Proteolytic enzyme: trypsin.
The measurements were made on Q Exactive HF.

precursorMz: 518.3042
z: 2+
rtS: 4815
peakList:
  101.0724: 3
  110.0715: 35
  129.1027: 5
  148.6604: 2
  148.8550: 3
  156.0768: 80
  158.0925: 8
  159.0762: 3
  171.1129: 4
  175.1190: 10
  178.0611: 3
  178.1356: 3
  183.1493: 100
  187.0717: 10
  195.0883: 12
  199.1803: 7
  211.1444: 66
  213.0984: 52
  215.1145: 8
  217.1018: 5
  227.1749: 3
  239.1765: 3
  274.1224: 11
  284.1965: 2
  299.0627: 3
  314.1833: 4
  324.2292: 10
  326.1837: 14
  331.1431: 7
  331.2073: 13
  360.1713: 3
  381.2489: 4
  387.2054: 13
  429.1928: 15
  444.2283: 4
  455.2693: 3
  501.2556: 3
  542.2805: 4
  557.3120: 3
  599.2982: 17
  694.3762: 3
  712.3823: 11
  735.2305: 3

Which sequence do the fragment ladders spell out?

The precursor appears at m/z 518.3042 with charge 2+; its neutral mass is 1034.594 Da.

y ladder, read from the C-terminal end, beginning with water plus a proton (19.018):
y1 156.0768: +137.0590 = H
y2 213.0984: +57.0216 = G
y3 326.1837: +113.0853 = L/I
y4 429.1928: +103.0091 = C
y5 542.2805: +113.0877 = L/I
y6 599.2982: +57.0177 = G
y7 712.3823: +113.0841 = L/I
The last y ion falls 323.22 short of MH+, which corresponds to a gap, not read here

The b-ion series, read from the N-terminus, with a start of 1.007 (one proton):
b2 211.1444: +210.1371 = a gap that may be L/I + P (this step gives no order)
b3 324.2292: +113.0848 = L/I

Result: <210.1371>LLGLCLGH, incomplete where a mass is shown. Read L as L or I.

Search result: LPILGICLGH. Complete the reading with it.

- LP: calculated 210.137, observed 210.1371
Its calculated mass is 1034.595 Da, and the precursor gives 1034.594.

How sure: 99%
Assigned peaks: a2 at 183.15 | y1 at 156.08 | b2 at 211.14 | y2 at 213.10 | imm(H) at 110.07 | y6 at 599.30 | y4 at 429.19 | y3 at 326.18 | int. LGIC at 387.21 | y2-18 at 195.09 | y7 at 712.38 | int. GIC at 274.12 | b3 at 324.23 | int. IL-28 at 199.18 | int. IC at 217.10 | int. PILG at 381.25 | y5 at 542.28 | int. LG at 171.11 | int. IL at 227.17 | int. ILG at 284.20